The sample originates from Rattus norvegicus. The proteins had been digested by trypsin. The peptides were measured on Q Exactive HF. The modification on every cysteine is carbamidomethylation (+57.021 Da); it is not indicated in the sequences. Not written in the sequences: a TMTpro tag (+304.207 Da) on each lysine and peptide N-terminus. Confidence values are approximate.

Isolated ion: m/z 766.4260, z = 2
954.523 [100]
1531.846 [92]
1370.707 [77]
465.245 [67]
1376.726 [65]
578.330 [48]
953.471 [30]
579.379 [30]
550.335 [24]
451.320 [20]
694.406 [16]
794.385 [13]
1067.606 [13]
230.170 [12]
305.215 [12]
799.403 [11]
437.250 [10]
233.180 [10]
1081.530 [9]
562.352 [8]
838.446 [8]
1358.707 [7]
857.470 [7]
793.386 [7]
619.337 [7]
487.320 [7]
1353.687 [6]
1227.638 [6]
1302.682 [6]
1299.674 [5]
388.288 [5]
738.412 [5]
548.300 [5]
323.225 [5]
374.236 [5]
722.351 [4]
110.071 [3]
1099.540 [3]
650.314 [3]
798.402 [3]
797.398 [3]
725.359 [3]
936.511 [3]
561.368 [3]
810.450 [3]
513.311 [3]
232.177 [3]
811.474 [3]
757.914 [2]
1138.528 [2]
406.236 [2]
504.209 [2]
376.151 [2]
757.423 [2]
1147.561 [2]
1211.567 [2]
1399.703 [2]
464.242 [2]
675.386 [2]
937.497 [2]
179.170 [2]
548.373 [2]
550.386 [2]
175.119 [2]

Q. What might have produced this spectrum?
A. CLPYDQK, fairly confident, 90% or CIPYDQK, doubtful, 10%
Leucine and isoleucine cannot be told apart here.

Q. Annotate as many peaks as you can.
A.
m/z 305.22: tag ion
m/z 376.15: int. PYD
m/z 437.25: a1
m/z 451.32: y1
m/z 465.25: b1
m/z 504.21: int. PYDQ
m/z 550.34: a2
m/z 561.37: y2-H2O
m/z 562.35: y2-NH3
m/z 578.33: b2
m/z 579.38: y2
m/z 675.39: b3
m/z 694.41: y3
m/z 757.42: parent-H2O++
m/z 757.91: parent-NH3++
m/z 810.45: a4
m/z 838.45: b4
m/z 857.47: y4
m/z 936.51: y5-H2O
m/z 937.50: y5-NH3
m/z 953.47: b5
m/z 954.52: y5
m/z 1067.61: y6
m/z 1081.53: b6
m/z 1531.85: parent

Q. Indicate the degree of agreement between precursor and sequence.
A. Referenced to the computed m/z of 766.4253, the error is +0.8 ppm.

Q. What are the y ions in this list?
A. y1, y2, y3, y4, y5 and y6.

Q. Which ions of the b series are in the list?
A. b1, b2, b3, b4, b5 and b6.